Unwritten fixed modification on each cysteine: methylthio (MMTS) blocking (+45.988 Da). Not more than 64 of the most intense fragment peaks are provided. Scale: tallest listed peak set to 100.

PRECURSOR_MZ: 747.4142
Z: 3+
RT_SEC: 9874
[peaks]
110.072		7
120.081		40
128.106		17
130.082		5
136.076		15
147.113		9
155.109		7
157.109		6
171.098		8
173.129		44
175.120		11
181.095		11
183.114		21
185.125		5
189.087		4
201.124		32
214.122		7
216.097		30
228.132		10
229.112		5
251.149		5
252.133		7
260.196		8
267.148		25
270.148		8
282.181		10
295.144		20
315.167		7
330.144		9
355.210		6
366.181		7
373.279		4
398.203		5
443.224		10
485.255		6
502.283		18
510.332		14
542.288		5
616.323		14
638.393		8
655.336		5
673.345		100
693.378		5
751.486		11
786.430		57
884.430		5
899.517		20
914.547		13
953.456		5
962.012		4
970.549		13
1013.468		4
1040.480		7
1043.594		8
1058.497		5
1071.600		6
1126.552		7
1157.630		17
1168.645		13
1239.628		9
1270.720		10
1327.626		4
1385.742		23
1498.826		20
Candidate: VTVNTNIIDLNEYLQHILK
Confidence: 0.99
Mods: none | Formula: C101H166N26O31 | Calculated monoisotopic mass: 2239.2212 Da | Neutral mass: 2239.221 Da
Peak identities:
  173.13 a(2)
  201.12 b(2)
  1385.74 y(11)
  183.11 b(2)-H2O
  1498.83 y(12)
  1157.63 y(9)
  136.08 imm Y
  510.33 y(4)
  914.55 y(7)
  751.49 y(6)
  282.18 b(3)-H2O
  443.22 internal NTNI
  1270.72 y(10)
  147.11 y(1)
  638.39 y(5)
  1043.59 y(8)
  260.20 y(2)
  315.17 internal TVN
  110.07 imm H
  693.38 y(11)^2+
  373.28 y(3)
  962.01 y(16)-H2O^2+

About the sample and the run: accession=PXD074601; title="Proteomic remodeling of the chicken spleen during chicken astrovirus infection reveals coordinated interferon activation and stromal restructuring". The sample comes from Gallus gallus. Experimental condition: strain: specific-pathogen-free White Leghorn; material: spleen; time: 4 days post-infection. Proteins were proteolysed with trypsin. Which instrument? Q Exactive.